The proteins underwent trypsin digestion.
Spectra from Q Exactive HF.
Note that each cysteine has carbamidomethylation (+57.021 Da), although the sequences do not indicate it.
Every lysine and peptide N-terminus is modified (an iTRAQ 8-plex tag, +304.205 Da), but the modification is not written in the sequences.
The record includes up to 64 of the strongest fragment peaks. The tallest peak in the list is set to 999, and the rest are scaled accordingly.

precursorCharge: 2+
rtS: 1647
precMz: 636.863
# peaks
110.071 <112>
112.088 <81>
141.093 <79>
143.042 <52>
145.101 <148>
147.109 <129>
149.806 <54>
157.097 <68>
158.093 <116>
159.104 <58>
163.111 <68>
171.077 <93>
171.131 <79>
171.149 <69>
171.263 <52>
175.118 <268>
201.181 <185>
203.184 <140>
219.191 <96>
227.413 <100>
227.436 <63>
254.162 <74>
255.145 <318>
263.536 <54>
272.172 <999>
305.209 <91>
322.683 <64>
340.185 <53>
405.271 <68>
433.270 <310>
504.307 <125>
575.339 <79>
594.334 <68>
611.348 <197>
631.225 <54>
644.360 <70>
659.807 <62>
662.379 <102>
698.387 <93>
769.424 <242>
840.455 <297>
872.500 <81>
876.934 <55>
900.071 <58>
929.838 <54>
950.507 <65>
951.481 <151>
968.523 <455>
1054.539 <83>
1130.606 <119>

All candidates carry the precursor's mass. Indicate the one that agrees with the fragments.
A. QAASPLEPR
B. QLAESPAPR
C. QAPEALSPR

(A)
The matched b and y ions number 11 for A, 4 for B and 6 for C.

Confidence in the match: 99%
Ions assigned:
ion	m/z
Imm-R-NH3	112.088
y1-NH3	158.093
y1	175.118
y2-H2O	254.162
y2-NH3	255.145
y2	272.172
PLE internal	340.185
a1	405.271
b1	433.270
b2	504.307
b3	575.339
y5-NH3	594.334
y5	611.348
b4-H2O	644.360
b4	662.379
y6	698.387
y7	769.424
y8	840.455
b6	872.500